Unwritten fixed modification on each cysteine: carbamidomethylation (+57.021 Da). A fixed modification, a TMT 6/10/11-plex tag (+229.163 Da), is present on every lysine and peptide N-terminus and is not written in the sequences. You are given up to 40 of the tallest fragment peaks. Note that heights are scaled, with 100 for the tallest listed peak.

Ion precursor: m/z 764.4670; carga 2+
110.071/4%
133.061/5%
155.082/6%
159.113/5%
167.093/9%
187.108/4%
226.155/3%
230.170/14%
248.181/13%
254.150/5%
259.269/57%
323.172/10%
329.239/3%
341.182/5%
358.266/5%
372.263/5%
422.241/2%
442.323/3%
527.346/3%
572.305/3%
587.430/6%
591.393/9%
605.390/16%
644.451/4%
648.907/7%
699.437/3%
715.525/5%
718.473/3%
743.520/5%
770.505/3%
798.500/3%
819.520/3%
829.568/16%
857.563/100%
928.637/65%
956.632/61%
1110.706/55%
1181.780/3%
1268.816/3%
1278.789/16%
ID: KGVNVPGVSVN
Chance of being right: 0.99
Formula: C62[13C]8H120N16[15N]2O19 | Share of listed intensity explained: 74% | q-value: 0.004 | Source protein: Pyruvate kinase (pyk, P80885) | Residues: 156-166 | Taxon: Bacillus subtilis | Neutral mass: 1526.919 Da
Peak assignments:
- y1, 133.061
- y6, 572.305
- b1, 587.430
- b2, 644.451
- b3, 743.520
- b4, 857.563
- b5, 956.632
- b6 2+, 527.346
- b7, 1110.706
- b8 2+, 605.390
- b9 2+, 648.907
- b9-H2O, 1278.789
- a3, 715.525
- a4, 829.568
- a5, 928.637
- PG internal, 155.082
- VS-CO internal, 159.113
- VS internal, 187.108
- VPG internal, 254.150
- PGVS internal, 341.182
- intact tag, 230.170

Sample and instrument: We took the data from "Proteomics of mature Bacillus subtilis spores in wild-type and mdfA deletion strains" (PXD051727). Organism: Bacillus subtilis PY79. Sample details: strain: PY79; material: mature spores; extract: high pH reversed-phase peptide fraction; fraction: 6. The enzyme used for digestion was trypsin. The experiment used Orbitrap Fusion as its mass spectrometer.